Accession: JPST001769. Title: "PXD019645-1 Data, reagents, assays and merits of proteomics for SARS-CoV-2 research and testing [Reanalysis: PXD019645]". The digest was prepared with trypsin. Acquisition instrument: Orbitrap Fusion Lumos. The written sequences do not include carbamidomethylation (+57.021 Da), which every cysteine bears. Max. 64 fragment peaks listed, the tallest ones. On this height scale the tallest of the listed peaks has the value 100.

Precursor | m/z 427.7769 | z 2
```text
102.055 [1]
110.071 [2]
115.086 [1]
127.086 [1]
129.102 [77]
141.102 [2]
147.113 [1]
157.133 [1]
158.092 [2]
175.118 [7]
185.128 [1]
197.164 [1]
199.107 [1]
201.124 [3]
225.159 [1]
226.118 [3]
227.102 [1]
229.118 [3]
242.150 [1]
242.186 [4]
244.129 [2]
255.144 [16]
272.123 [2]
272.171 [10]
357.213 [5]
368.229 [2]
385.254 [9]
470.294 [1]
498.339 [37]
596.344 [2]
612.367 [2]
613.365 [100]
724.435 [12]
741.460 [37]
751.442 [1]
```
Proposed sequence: IKDLLPR - 0.90 or IKDILPR - 0.10
Leucine and isoleucine cannot be told apart here.
Elemental formula: C39H71N11O10; Calculated monoisotopic mass: 853.5385 Da; Precursor mass error: +0.8 ppm; Matched intensity: 71%
Assigned peaks (top candidate):
m/z 613.365: y5
m/z 498.339: y4
m/z 741.460: y6
m/z 255.144: y2-NH3
m/z 724.435: y6-NH3
m/z 272.171: y2
m/z 385.254: y3
m/z 175.118: y1
m/z 357.213: b3
m/z 242.186: b2
m/z 201.124: int(DL-CO)
m/z 229.118: int(DL)
m/z 244.129: int(KD)
m/z 596.344: y5-NH3
m/z 368.229: y3-NH3
m/z 158.092: y1-NH3
m/z 225.159: b2-NH3
m/z 470.294: b4